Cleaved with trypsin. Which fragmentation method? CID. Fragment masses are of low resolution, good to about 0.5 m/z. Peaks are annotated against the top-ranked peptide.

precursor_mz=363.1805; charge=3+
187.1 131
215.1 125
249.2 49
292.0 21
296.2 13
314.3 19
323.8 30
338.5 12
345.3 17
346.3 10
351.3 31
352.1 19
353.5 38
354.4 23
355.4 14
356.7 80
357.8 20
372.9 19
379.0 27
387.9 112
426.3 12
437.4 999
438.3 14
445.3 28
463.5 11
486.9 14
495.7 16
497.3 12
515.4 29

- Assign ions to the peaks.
  323.8  y6^2+
387.9  y7^2+
437.4  y8^2+
292.0  y8^3+
215.1  b2
187.1  a2

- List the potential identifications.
  DVVQYGHGGR
ID confidence: 99%

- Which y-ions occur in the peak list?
  y6, y7 and y8.